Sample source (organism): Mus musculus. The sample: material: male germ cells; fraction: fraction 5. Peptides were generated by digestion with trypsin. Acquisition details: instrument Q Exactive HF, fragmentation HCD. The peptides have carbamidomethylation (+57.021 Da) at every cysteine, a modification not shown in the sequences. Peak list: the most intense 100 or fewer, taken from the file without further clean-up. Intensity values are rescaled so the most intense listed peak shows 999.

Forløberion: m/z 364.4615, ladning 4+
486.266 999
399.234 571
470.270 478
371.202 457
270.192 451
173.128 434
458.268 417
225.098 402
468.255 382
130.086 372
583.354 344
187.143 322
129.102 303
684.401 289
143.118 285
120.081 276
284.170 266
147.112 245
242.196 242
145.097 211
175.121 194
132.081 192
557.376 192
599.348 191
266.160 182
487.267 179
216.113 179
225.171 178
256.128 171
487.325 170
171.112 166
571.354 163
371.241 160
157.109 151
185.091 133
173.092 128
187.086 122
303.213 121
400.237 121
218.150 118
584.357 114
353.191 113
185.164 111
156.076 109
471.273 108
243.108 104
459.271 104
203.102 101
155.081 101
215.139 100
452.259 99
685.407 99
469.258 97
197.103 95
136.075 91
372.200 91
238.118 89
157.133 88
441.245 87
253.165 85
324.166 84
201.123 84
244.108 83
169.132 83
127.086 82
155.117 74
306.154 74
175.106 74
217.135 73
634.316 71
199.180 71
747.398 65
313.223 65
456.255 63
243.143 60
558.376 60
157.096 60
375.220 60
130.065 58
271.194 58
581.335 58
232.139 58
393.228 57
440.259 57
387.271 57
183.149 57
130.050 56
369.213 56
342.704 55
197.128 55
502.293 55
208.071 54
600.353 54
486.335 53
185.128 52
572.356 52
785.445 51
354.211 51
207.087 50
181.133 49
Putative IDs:
1. RLESIATTLVSHK - 99%
Chemical formula: C63H111N19O20 | Precursor error: -5.8 ppm | Explained intensity: 69% | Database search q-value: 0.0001 | Order taken from the database: R1-L2
Ion assignments:
  127.086 b2-17(2+)
  129.102 y1-18
  130.086 y1-17
  145.097 AT-28 internal
  147.112 y1
  155.081 AT-18 internal
  157.133 IA-28 internal
  173.092 AT internal
  173.128 SI-28 internal
  175.106 TT-28 internal
  185.091 TT-18 internal
  185.128 IA internal
  187.143 TL-28 internal
  197.103 SH-28 internal
  197.128 TL-18 internal
  201.123 SI internal
  203.102 TT internal
  207.087 SH-18 internal
  215.139 TL internal
  225.098 SH internal
  242.196 a2
  253.165 b2-17
  266.160 y2-18
  270.192 b2
  271.194 b2 M+1
  284.170 y2
  306.154 VSH-18 internal
  324.166 VSH internal
  342.704 y6(2+)
  353.191 y3-18
  371.202 y3
  371.241 a3
  393.228 y7(2+)
  399.234 b3
  400.237 b3 M+1
  452.259 y4-18
  458.268 a4
  459.271 a4 M+1
  468.255 b4-18
  469.258 b4-18 M+1
  470.270 y4
  471.273 y4 M+1
  486.266 b4
  487.267 b4 M+1
  571.354 a5
  572.356 a5 M+1
  581.335 b5-18
  583.354 y5
  584.357 y5 M+1
  599.348 b5
  600.353 b5 M+1
  684.401 y6
  685.407 y6 M+1
  785.445 y7